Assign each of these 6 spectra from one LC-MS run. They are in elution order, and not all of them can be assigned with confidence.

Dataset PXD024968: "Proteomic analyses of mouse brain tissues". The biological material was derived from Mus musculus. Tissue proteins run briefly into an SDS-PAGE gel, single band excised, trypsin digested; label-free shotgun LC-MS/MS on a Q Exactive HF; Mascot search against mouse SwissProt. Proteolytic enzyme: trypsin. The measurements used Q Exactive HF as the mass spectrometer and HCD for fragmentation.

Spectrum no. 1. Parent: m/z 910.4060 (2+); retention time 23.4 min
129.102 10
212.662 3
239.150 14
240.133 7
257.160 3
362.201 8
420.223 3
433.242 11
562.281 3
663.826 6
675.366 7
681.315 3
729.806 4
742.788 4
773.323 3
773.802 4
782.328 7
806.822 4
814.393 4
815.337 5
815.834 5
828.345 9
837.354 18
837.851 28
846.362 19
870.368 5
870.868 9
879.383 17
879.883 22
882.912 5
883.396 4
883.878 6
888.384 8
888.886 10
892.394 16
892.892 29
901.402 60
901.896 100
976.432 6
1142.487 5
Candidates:
- QKYEETQAELEASQK plus a calcium ion in place of two protons (+37.947 Da), site not determined (prob. 90%)
Peak assignments:
- precursor-NH3^2, 901.896
- precursor-H2O^2, 901.402
- y_14-NH3^2, 837.851
- b_14^2, 837.354
- b_2-H2O, 239.150
- y_4, 433.242
- y_1-H2O, 129.102
- b_14-H2O^2, 828.345
- y_3, 362.201
- b_2-NH3, 240.133
- y_6, 675.366
- y_13^2, 782.328
- y_10, 1142.487
- b_12^2, 729.806
- b_3, 420.223
- b_13^2, 773.323
- b_2, 257.160
- y_5, 562.281

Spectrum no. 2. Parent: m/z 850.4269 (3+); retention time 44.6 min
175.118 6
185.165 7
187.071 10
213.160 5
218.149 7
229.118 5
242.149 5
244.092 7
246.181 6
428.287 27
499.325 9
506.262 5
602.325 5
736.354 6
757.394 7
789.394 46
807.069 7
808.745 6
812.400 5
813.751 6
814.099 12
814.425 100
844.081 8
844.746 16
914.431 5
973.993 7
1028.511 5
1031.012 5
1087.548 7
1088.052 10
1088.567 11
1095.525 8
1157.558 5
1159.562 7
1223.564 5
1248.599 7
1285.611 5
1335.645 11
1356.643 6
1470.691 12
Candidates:
- DAGEGGLSLAVEGPSKAEITC(+57.02)KDNK as its M+3 isotope (prob. 60%)
- something unlisted (prob. 40%)
Peak assignments:
- b_2, 187.071
- y_21^2 isotope, 1088.052
- b_3, 244.092
- y_18^2, 973.993
- y_21^2, 1087.548

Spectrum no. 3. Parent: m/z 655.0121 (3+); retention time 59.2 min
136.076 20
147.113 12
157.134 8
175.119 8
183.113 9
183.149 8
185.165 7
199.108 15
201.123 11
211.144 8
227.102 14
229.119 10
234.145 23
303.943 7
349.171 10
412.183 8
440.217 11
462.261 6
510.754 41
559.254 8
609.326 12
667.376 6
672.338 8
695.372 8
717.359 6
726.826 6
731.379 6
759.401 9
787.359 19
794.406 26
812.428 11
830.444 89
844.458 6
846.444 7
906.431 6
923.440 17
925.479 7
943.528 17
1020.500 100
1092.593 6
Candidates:
- YKVLN(-17.03)ASAIPEGQFIDSK (prob. 65%)
- something unlisted (prob. 35%)
Peak assignments:
- y_9, 1020.500
- b_8, 830.444
- y_9^2, 510.754
- y_7, 794.406
- y_2, 234.145
- imm(Y), 136.076
- b_9, 943.528
- y_8, 923.440
- internal PE-CO, 199.108
- internal PE, 227.102
- y_5, 609.326
- y_1, 147.113
- internal ID-CO, 201.123
- b_8-H2O, 812.428
- internal ID, 229.119
- y_3, 349.171
- b_7, 759.401
- internal IP, 211.144
- internal PEGQF, 559.254
- internal PEGQFI, 672.338
- internal PEGQ, 412.183
- internal IP-CO, 183.149
- y_8-NH3, 906.431
- y_4, 462.261

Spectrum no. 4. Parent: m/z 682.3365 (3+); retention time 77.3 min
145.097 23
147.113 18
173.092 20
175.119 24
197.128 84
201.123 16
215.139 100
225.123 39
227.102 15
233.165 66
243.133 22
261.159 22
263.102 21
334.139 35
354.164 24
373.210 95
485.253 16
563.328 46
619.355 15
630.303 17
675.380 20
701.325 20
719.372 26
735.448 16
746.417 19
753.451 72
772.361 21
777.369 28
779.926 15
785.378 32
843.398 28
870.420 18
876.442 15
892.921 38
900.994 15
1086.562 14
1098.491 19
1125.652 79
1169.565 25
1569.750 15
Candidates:
- FLSQPFQVAEVFTGHMGK and a sodium ion in place of a proton (+21.982 Da), position not fixed by the fragments (prob. 40%)
- something unlisted (prob. 60%)
Peak assignments:
- a_2, 233.165
- y_16^2, 892.921
- y_14^2, 785.378
- y_7, 777.369
- b_10, 1169.565
- b_2, 261.159
- y_10, 1098.491
- y_1, 147.113
- y_6, 630.303
- y_8, 876.442
- y_14, 1569.750

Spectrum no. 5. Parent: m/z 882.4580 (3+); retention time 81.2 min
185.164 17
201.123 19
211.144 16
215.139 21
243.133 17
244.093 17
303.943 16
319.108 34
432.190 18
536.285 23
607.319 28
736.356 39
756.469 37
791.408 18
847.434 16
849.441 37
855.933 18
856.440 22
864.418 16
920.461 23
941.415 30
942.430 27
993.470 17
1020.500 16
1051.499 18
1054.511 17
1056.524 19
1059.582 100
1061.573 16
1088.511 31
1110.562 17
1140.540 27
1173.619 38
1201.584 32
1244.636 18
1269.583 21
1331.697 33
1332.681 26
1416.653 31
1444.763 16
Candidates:
- GKMQGTLEDQIISANPLLEAFGNAK (prob. 90%)
Peak assignments:
- y_10, 1059.582
- y_7, 736.356
- y_11, 1173.619
- y_8, 849.441
- y_13, 1331.697
- b_11, 1201.584
- b_10, 1088.511
- y_6, 607.319
- b_9-H2O, 942.430
- y_5, 536.285
- internal TL, 215.139
- y_2-NH3, 201.123
- internal DQ, 244.093
- internal LE, 243.133
- internal PL, 211.144
- y_14, 1444.763

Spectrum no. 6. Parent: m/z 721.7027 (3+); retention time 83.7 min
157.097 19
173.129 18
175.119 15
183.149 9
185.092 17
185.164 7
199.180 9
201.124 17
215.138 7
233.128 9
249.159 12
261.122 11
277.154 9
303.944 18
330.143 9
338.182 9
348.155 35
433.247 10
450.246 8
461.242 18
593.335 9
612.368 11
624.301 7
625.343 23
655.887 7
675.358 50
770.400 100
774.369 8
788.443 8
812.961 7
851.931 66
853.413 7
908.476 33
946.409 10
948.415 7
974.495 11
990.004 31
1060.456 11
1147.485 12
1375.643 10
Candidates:
- SPYLYPLYGLGELPQGFAR plus a sodium ion in place of a proton (+21.982 Da), site not determined (prob. 40%)
- something unlisted (prob. 60%)
Peak assignments:
- y_14^2, 770.400
- y_15^2, 851.931
- y_6, 675.358
- b_3, 348.155
- y_16^2, 908.476
- y_17^2, 990.004
- a_2, 157.097
- b_4, 461.242
- b_2, 185.092
- y_1, 175.119
- internal YL-CO, 249.159
- internal PY, 261.122
- a_4, 433.247
- b_12, 1375.643
- internal YL, 277.154
- internal PY-CO, 233.128
- b_3-H2O, 330.143
- y_6^2, 338.182
- y_7, 788.443
- y_4, 450.246
- b_5, 624.301